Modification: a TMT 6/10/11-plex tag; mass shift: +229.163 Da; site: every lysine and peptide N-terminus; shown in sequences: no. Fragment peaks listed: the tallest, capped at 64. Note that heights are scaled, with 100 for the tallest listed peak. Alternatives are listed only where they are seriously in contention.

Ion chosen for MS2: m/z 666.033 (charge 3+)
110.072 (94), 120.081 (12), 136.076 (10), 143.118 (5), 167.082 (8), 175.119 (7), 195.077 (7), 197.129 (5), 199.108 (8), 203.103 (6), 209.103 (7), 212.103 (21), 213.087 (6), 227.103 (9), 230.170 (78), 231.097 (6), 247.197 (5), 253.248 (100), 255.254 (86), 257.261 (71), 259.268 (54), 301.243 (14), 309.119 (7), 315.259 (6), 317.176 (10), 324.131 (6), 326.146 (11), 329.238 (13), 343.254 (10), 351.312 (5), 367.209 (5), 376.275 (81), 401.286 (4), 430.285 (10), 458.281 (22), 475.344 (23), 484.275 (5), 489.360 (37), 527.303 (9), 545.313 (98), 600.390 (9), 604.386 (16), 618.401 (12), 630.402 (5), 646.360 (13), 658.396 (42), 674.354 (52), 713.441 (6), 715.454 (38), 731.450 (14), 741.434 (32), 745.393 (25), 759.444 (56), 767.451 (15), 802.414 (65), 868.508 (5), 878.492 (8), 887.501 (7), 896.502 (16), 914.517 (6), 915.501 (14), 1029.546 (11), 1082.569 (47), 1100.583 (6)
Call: LSDLTHADFYEVK
ID confidence: confident, 99%
Mods: only the fixed ones
Formula: C86[13C]8H144N18[15N]2O27
Monoisotopic mass: 1995.0719 Da
Share of listed intensity explained: 48%
Bond coverage: 12 of 12
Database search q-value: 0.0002
Precursor neutral mass: 1995.077 Da
Assigned peaks: [(376.275, "y1"), (475.344, "y2"), (604.386, "y3"), (767.451, "y4"), (914.517, "y5"), (1029.546, "y6"), (1100.583, "y7"), (343.254, "b1"), (430.285, "b2"), (545.313, "b3"), (658.396, "b4"), (759.444, "b5"), (896.502, "b6"), (484.275, "b7(2+)"), (1082.569, "b8"), (527.303, "b3-18"), (741.434, "b5-18"), (878.492, "b6-18"), (315.259, "a1"), (630.402, "a4"), (731.450, "a5"), (868.508, "a6"), (209.103, "HA internal"), (324.131, "HAD internal"), (110.072, "H immonium"), (120.081, "F immonium"), (136.076, "Y immonium"), (230.170, "cleaved tag")]

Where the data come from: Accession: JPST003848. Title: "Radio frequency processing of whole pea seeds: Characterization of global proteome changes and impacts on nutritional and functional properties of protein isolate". Derived from Lathyrus oleraceus subsp. oleraceus. Conditions of this sample: material: seed protein isolate. For digestion, trypsin was used. Acquired on Q Exactive.